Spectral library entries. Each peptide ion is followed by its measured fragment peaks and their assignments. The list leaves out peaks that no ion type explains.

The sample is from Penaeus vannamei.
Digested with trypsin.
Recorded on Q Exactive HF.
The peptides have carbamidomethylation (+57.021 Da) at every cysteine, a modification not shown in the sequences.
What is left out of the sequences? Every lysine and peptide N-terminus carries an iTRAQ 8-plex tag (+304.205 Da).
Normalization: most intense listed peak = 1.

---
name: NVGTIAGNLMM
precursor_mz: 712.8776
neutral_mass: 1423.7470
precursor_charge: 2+
mz_array: [104.053,281.098,419.249,518.318,658.378,676.391,789.469,860.504,917.520,1031.568]
intensity_array: [0.59,0.30,0.41,0.26,0.43,0.65,0.54,0.37,0.32,1.00]
ann: ["imm M","y2","b1","b2","b4-H2O","b4","b5","b6","b7","b8"]
Confidence in the match: 99%

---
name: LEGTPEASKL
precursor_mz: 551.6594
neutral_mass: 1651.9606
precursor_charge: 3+
mz_array: [102.055,305.209,418.293,474.784,547.337,564.401,604.359,651.433,687.395,705.408,722.469,851.509]
intensity_array: [0.24,0.88,1.00,0.33,0.47,0.43,0.51,0.40,0.51,0.78,0.39,0.25]
ann: ["imm E","cleaved tag","b1","y6²⁺","b2","y2","b3","y3","b4-H2O","b4","y4","y5"]
Confidence in the match: 99%

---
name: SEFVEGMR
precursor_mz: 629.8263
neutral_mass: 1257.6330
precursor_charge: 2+
mz_array: [102.055,104.053,112.087,158.093,175.119,289.134,305.209,346.153,363.181,392.241,492.225,493.289,521.288,591.288,620.821,640.354,668.354,738.363,767.416,867.398,896.462,953.483]
intensity_array: [0.10,0.16,0.09,0.32,1.00,0.11,0.16,0.17,0.95,0.20,0.17,0.09,0.45,0.18,0.31,0.13,0.49,0.51,0.27,0.27,0.20,0.21]
ann: ["imm E","imm M","imm R-NH3","y1-NH3","y1","y2-NH3","cleaved tag","y3-NH3","y3","b1","y4","a2","b2","y5","p-H2O²⁺","a3","b3","y6","b4","y7","b5","b6"]
Confidence in the match: 99%

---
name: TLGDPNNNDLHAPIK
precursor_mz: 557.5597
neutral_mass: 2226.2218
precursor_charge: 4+
mz_array: [110.072,305.208,331.227,406.255,451.314,519.342,564.401,576.360,661.452,691.388,732.486]
intensity_array: [1.00,0.27,0.15,0.37,0.88,0.11,0.24,0.13,0.62,0.56,0.21]
ann: ["imm H","cleaved tag","y3²⁺","b1","y1","b2","y2","b3","y3","b4","y4"]
Confidence in the match: 99%

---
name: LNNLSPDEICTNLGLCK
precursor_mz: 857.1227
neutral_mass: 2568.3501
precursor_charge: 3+
mz_array: [133.043,213.086,216.097,306.175,342.127,376.126,390.296,418.290,451.311,455.211,532.333,594.311,611.343,646.376,724.418,731.467,759.461,781.447,818.496,828.479,829.470,846.490,894.531,1058.557,1109.619,1187.618,1269.643,1300.688]
intensity_array: [0.22,0.26,0.11,0.10,0.50,0.11,0.09,0.43,0.64,0.23,0.12,0.12,0.65,0.34,0.17,0.15,0.45,0.88,0.09,0.26,0.20,1.00,0.17,0.23,0.12,0.48,0.11,0.28]
ann: ["imm C(cam)","int. PD","int. TN","y2²⁺","int. PDE","int. CTN","a1","b1","y1","int. PDEI","b2","y2-NH3","y2","b3","y3","a4","b4","y4","a5","b5-H2O","b5-NH3","b5","y5","b7","y7","b8","y8","b9"]
Confidence in the match: 99%